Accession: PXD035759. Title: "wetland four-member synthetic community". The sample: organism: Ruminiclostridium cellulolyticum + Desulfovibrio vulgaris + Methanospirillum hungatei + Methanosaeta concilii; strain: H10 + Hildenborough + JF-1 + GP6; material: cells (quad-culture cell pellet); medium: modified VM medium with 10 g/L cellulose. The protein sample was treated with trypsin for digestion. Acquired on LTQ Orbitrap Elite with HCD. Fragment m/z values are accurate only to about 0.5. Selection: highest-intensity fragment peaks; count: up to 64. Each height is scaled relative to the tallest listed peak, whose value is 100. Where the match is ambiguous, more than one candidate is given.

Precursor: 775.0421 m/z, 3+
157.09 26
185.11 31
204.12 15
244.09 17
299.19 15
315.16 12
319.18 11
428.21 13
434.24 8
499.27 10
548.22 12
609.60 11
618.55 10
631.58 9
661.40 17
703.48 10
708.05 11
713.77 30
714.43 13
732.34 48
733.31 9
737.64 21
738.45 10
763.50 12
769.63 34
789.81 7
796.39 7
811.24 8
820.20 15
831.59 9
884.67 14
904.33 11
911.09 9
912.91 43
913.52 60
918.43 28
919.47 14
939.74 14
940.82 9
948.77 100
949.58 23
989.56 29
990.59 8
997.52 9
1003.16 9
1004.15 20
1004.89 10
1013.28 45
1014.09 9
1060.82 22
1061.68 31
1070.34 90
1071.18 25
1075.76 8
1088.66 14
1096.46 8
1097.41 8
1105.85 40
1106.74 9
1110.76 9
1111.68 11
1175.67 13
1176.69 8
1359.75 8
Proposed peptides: {"LANEAGEQIALSVASVALNDDGK, carrying a calcium ion in place of two protons (+37.947 Da) at an undetermined site": 0.90}
Protein match: SLH domain-containing protein (Ccel_3398, B8I1Q1) | Organism: Ruminiclostridium cellulolyticum | Neutral mass: 2322.104 Da
Annotated peaks: y(2) (204.12), y(3) (319.18), y(4) (434.24), y(5) (548.22), y(6) (661.40), y(7) (732.34), y(9) (918.43), y(10) (989.56), y(12) (1175.67), y(14) (1359.75), y(17)^2 (884.67), y(18)^2 (912.91), y(19)^2 (948.77), y(20)^2 (1013.28), y(21)^2 (1070.34), y(22)^2 (1105.85), b(2) (185.11), b(3) (299.19), b(4) (428.21), b(5) (499.27), b(12)^2 (618.55), b(14)^2 (703.48), b(16)^2 (796.39), b(20)^2 (1003.16), y(7)-18 (714.43), y(20)-18^2 (1004.15), y(22)-18^2 (1096.46), a(2) (157.09), y(7) 13C (733.31), y(9) 13C (919.47), y(10) 13C (990.59), y(12) 13C (1176.69)